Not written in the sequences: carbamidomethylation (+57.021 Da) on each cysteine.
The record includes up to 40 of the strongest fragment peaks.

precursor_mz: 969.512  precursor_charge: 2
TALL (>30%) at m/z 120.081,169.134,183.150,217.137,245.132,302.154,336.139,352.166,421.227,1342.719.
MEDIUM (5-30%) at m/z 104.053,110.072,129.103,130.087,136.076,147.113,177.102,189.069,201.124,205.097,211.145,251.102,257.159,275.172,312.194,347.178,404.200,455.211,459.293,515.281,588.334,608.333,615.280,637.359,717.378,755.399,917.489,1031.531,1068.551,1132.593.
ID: LMGFFPITNSLEEALQK
Certainty: 99%
Not ruled out: none found
PTMs: none
Elemental formula: C89H140N20O26S
Calculated mass: 1936.9968 Da
Intensity explained: 76%
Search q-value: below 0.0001
Protein: Anti-sigma factor antagonist (HMPREF9195_01937, A0AA87TEG5)
Location: 93-109
Order taken from the database: L1-M2, P6-I7, S10-L11, A14-L15
Peak identities:
m/z 147.113: y1
m/z 275.172: y2
m/z 459.293: y4
m/z 588.334: y5
m/z 717.378: y6
m/z 917.489: y8
m/z 1031.531: y9
m/z 1132.593: y10
m/z 1342.719: y12
m/z 245.132: b2
m/z 302.154: b3
m/z 129.103: y1-H2O
m/z 130.087: y1-NH3
m/z 257.159: y2-H2O
m/z 217.137: a2
m/z 177.102: internal-GF-CO
m/z 183.150: internal-PI-CO
m/z 189.069: internal-MG
m/z 201.124: internal-SL
m/z 205.097: internal-GF
m/z 211.145: internal-PI
m/z 312.194: internal-PIT
m/z 336.139: internal-MGF
m/z 352.166: internal-GFF
m/z 104.053: immonium M
m/z 120.081: immonium F

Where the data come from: For digestion, trypsin was used. Note that the instrument was Q Exactive.